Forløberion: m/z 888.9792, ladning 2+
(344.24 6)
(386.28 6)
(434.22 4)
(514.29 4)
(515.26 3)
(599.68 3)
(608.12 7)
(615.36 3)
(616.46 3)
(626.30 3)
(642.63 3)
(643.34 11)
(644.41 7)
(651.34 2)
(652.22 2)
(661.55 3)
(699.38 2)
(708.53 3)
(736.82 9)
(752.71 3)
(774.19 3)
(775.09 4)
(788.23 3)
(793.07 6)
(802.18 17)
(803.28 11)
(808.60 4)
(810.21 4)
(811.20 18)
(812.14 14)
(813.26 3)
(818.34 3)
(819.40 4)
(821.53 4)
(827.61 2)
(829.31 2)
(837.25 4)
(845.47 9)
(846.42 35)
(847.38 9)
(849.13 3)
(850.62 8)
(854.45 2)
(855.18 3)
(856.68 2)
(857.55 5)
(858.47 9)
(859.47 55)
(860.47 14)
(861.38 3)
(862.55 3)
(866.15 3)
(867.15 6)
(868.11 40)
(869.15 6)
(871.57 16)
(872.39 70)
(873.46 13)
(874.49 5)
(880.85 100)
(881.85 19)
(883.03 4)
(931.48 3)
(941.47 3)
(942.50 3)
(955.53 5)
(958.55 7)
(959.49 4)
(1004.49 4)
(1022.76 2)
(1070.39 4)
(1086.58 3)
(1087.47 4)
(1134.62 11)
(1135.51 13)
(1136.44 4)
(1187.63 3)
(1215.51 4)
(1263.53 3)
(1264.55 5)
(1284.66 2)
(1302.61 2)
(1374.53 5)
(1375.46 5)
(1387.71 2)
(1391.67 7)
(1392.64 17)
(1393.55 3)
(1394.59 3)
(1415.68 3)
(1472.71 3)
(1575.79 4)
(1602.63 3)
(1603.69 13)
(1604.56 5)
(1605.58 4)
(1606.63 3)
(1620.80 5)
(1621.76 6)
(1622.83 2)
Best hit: [TMT6plex]-RQEMAIQQSLGMR
ID confidence: confident, 99%
Formula: C70[13C]4H130N23[15N]O22S2; Precursor mass error: +5.7 ppm; Matched intensity: 24%; Bonds covered: 7 of 12; Protein: Coiled-coil domain-containing protein 80 (Ccdc80, Q8R2G6); Location: 899-911; Observed mass: 1775.944 Da
Peak assignments: 880.85 -> precursor-NH3++, 802.18 -> b_12++, 643.34 -> b_3, 1134.62 -> y_10, 845.47 -> b_5, 1391.67 -> y_12, 958.55 -> b_6, 386.28 -> b_1, 959.49 -> b_6 iso1, 819.40 -> y_7, 514.29 -> b_2, 1086.58 -> b_7, 1263.53 -> y_11, 626.30 -> b_3-NH3, 941.47 -> b_6-NH3, 615.36 -> a_3, 1284.66 -> b_9-NH3

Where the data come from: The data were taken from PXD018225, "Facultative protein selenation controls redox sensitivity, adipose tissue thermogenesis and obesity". Sample species: Mus musculus. The protease used was trypsin. Instrument used: LTQ Orbitrap Velos. Fragmentation used: CID. Low-resolution MS/MS; allow 0.5 m/z on fragment masses.